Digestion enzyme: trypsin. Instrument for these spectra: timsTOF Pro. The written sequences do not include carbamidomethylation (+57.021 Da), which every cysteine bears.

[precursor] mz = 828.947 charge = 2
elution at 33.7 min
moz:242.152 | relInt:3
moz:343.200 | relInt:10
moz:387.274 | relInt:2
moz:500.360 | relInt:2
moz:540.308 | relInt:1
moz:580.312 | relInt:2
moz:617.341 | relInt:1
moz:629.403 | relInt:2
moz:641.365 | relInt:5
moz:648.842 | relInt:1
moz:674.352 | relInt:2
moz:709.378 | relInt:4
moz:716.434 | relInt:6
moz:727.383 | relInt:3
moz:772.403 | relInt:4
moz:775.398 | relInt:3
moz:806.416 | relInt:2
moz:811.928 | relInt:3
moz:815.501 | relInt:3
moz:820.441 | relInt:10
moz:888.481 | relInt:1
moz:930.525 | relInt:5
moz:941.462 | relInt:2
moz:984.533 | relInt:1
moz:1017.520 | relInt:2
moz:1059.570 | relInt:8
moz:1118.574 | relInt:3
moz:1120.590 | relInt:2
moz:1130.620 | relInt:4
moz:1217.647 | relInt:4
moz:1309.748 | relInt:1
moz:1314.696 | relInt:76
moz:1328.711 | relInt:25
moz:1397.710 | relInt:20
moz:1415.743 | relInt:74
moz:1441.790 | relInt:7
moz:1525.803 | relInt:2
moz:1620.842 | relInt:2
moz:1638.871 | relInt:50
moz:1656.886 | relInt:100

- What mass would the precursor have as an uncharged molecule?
  First m/z − 1.00728, then × 2: 1655.879 Da.

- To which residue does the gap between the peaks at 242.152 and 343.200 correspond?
  The distance between the peaks is 101.048, which fits the residue mass of threonine (T), 101.048.

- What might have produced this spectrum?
  1. LQTPSAEDVSELVLR 0.99

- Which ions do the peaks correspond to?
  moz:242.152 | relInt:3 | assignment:b2
moz:343.200 | relInt:10 | assignment:b3
moz:387.274 | relInt:2 | assignment:y3
moz:500.360 | relInt:2 | assignment:y4
moz:540.308 | relInt:1 | assignment:unknown
moz:580.312 | relInt:2 | assignment:b6-H2O
moz:617.341 | relInt:1 | assignment:unknown
moz:629.403 | relInt:2 | assignment:y5
moz:641.365 | relInt:5 | assignment:unknown
moz:648.842 | relInt:1 | assignment:y12-H2O++
moz:674.352 | relInt:2 | assignment:unknown
moz:709.378 | relInt:4 | assignment:unknown
moz:716.434 | relInt:6 | assignment:y6
moz:727.383 | relInt:3 | assignment:unknown
moz:772.403 | relInt:4 | assignment:y14++
moz:775.398 | relInt:3 | assignment:unknown
moz:806.416 | relInt:2 | assignment:unknown
moz:811.928 | relInt:3 | assignment:unknown
moz:815.501 | relInt:3 | assignment:y7
moz:820.441 | relInt:10 | assignment:precursor-NH3++
moz:888.481 | relInt:1 | assignment:unknown
moz:930.525 | relInt:5 | assignment:y8
moz:941.462 | relInt:2 | assignment:b9
moz:984.533 | relInt:1 | assignment:unknown
moz:1017.520 | relInt:2 | assignment:unknown
moz:1059.570 | relInt:8 | assignment:y9
moz:1118.574 | relInt:3 | assignment:unknown
moz:1120.590 | relInt:2 | assignment:unknown
moz:1130.620 | relInt:4 | assignment:y10
moz:1217.647 | relInt:4 | assignment:y11
moz:1309.748 | relInt:1 | assignment:unknown
moz:1314.696 | relInt:76 | assignment:y12
moz:1328.711 | relInt:25 | assignment:unknown
moz:1397.710 | relInt:20 | assignment:unknown
moz:1415.743 | relInt:74 | assignment:y13
moz:1441.790 | relInt:7 | assignment:unknown
moz:1525.803 | relInt:2 | assignment:y14-H2O
moz:1620.842 | relInt:2 | assignment:unknown
moz:1638.871 | relInt:50 | assignment:unknown
moz:1656.886 | relInt:100 | assignment:precursor